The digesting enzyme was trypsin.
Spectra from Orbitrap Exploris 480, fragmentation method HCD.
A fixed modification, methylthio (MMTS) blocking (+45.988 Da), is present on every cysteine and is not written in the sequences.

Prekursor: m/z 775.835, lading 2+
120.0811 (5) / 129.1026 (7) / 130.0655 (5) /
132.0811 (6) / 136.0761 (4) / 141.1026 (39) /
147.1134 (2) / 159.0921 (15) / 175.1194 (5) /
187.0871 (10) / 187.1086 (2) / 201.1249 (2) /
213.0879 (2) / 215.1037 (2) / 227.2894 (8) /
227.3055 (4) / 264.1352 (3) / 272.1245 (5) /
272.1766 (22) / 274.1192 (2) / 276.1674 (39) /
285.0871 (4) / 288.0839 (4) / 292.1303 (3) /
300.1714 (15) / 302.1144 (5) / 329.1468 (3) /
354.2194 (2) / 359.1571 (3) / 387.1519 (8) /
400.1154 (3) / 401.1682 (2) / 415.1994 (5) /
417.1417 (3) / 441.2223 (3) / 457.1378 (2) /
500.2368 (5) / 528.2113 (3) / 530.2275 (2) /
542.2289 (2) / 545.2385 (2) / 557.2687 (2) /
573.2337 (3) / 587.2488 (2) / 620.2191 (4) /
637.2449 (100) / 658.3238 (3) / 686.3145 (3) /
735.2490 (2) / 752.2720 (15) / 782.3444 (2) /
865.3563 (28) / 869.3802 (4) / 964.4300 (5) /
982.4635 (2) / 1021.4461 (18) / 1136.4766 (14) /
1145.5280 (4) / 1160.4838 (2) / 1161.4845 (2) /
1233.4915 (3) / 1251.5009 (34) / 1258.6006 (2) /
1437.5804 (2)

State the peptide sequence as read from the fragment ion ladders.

The precursor has m/z 775.835 and charge 2+, which gives a neutral mass of 1549.655 Da.

The y-ion series, read from the C-terminus, with a start of 19.018 (water plus a proton):
y1 175.1194: +156.1016 = R
y2 276.1674: +101.0480 = T
y? 637.2449: +361.0775 = residues not identified by this step
y? 752.2720: +115.0271 = D
y? 865.3563: +113.0843 = L/I
y? 964.4300: +99.0737 = V
y? 1021.4461: +57.0161 = G
y? 1136.4766: +115.0305 = D
y? 1251.5009: +115.0243 = D
y? 1437.5804: +186.0795 = W
MH+ exceeds the last y ion by 113.08, corresponding to L/I

b series read N-terminus first; origin at a proton (1.007):
b2 300.1714: +299.1641 = tentatively L/I + W, order unknown
b3 415.1994: +115.0280 = D
b4 530.2275: +115.0281 = D
b5 587.2488: +57.0213 = G
b6 686.3145: +99.0657 = V
b? 1160.4838: +474.1693 = residues not identified by this step
MH+ - H2O - last b ion: 372.17 = a gap consistent with W + W

Across the two ladders, b 1160.4838 to the complement of y 637.2449: 246.06 = tentatively C(+45.99) + P, or D + M, order unknown
Across the two ladders, b 1160.4838 to the complement of y 276.1674: 115.02 = D

That gives LWDDGVLD<246.06>DTR; these steps do not settle the rest. L = Leu or Ile.

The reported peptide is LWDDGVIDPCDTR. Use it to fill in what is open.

246.06 = PC(+45.99) (calculated 246.050)
Total: 1549.654 Da calculated, 1549.655 Da from the precursor.

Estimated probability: 99%
Explained peaks: 159.0921 Imm-W | 175.1194 y1 | 213.0879 internal DP | 272.1245 internal DGV | 272.1766 a2 | 274.1192 internal WD-CO | 276.1674 y2 | 288.0839 internal DDG | 300.1714 b2 | 302.1144 internal WD | 387.1519 internal DDGV | 415.1994 b3 | 417.1417 internal WDD | 530.2275 b4 | 587.2488 b5 | 620.2191 y5-NH3 | 637.2449 y5 | 658.3238 a6 | 686.3145 b6 | 735.2490 y6-NH3 | 752.2720 y6 | 865.3563 y7 | 964.4300 y8 | 1021.4461 y9 | 1136.4766 y10 | 1160.4838 b10 | 1161.4845 b10 iso1 | 1233.4915 y11-H2O | 1251.5009 y11 | 1437.5804 y12